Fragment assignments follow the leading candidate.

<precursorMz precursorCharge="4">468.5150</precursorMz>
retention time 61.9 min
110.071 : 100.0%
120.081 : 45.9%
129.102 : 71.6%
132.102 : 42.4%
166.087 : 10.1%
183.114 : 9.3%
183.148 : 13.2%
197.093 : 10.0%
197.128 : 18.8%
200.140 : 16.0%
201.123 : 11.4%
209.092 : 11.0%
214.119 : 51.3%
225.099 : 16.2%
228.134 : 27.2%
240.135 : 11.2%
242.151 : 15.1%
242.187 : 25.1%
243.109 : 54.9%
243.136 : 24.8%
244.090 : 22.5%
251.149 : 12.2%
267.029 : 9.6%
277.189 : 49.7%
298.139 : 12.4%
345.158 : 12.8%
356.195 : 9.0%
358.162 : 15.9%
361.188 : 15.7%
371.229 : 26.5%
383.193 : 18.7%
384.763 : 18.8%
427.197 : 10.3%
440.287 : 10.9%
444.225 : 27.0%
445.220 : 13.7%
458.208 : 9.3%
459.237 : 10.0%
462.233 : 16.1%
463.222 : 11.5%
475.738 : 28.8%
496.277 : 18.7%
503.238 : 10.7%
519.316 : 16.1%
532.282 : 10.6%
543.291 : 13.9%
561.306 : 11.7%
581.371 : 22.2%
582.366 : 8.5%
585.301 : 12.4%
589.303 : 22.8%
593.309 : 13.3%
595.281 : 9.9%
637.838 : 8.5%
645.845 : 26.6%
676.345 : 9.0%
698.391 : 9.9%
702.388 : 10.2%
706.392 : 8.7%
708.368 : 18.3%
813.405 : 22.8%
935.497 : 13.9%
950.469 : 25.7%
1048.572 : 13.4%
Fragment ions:
243.109,y2 +HS
356.195,y3 +I
585.301,y5 +TQ
698.391,y6 +L
813.405,y7 +D
950.469,y8 +H
475.738,y8++
532.282,y9++ +I
589.303,y10++ +N
645.845,y11++ +L
702.388,y12++ +I
242.187,b2 +LK
371.229,b3 +E
581.371,b5 +PI
225.099,y2-H2O
110.071,Imm-H
Peptide matches:
* LKEPILNIHDLTQIHS (confidence 0.99)
Monoisotopic mass: 1870.0312 Da
Protein: Proteasome activator complex subunit 3 (PSME3, P61289)

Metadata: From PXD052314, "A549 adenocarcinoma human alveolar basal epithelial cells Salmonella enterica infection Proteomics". Organisms in this study: Escherichia coli and Homo sapiens. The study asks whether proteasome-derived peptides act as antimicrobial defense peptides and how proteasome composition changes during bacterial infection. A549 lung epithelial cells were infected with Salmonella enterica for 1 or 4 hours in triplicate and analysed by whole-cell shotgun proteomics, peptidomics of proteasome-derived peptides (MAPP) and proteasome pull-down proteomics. A549 cells infected with Salmonella enterica; MAPP proteasome-peptide isolation, proteasome pull-down and whole-cell extract; trypsin digestion for shotgun; label-free LC-MS/MS on Orbitrap Exploris 480. Conditions of this sample: strain: A549; material: cells. Keep in mind that nobody digested this sample with a protease before measuring it. Instrument: Orbitrap Exploris 480, HCD.